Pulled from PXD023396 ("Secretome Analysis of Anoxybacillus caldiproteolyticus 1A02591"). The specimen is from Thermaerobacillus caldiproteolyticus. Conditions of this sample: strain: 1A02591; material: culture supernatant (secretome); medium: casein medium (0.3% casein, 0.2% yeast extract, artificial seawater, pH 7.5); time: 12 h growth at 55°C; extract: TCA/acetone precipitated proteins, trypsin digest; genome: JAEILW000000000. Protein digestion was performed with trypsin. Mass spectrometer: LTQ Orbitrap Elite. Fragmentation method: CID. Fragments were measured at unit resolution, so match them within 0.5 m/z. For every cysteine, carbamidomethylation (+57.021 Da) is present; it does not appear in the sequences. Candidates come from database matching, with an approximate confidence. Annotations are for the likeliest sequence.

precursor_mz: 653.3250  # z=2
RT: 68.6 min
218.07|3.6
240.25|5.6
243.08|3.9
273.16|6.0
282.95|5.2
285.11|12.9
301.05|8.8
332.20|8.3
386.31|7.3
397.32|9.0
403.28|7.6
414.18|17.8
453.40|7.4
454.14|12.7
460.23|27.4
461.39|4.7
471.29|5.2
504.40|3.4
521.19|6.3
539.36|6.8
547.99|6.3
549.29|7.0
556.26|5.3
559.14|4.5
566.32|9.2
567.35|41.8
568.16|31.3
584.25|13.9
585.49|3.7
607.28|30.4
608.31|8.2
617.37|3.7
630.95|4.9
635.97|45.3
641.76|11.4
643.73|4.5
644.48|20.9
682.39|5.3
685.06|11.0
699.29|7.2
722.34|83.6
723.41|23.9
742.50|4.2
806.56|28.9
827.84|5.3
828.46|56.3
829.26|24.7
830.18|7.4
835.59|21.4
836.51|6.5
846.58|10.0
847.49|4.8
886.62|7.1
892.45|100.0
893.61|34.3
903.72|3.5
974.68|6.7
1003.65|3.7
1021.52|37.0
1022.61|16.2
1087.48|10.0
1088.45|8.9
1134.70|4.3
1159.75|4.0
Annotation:
218.07	y2
332.20	y3
403.28	y4
460.23	y5
607.28	y6
722.34	y7
835.59	y8
892.45	y9
1021.52	y10
1134.70	y11
285.11	b3
414.18	b4
471.29	b5
584.25	b6
699.29	b7
454.14	b5-NH3
566.32	b6-H2O
682.39	b7-NH3
828.46	b8-H2O
556.26	a6
644.48	prec-H2O^2
461.39	y5 13C
608.31	y6 13C
723.41	y7 13C
829.26	b8-H2O 13C
836.51	y8 13C
893.61	y9 13C
1022.61	y10 13C
Candidate peptides:
#1 GNLEGIDFGANAK, probability 0.99
Modified residues: none | Precursor error: -0.5 ppm | Share of listed intensity explained: 64% | Stretches of unproven order: G1-N2, A12-K13